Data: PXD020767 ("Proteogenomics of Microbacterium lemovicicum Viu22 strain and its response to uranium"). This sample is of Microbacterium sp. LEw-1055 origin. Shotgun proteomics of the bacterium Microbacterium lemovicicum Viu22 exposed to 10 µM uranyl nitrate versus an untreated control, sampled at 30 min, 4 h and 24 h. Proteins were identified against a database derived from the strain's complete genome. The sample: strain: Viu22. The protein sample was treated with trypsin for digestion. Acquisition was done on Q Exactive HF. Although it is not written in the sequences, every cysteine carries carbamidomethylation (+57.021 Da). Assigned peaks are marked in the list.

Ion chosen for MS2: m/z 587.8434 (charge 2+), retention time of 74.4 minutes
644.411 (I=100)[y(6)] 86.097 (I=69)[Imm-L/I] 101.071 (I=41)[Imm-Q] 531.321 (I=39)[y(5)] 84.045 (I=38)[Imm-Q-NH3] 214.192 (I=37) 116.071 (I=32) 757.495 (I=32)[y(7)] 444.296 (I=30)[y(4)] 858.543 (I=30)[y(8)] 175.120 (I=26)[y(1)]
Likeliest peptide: STQTILSGVIR
Estimated confidence: 99%
Elemental formula: C50H91N15O17
Monoisotopic mass: 1173.6717 Da
Explained intensity: 85%
Backbone bonds with an ion: 6 of 10
Residues whose order the peaks leave open: S1-Q3, G8-I10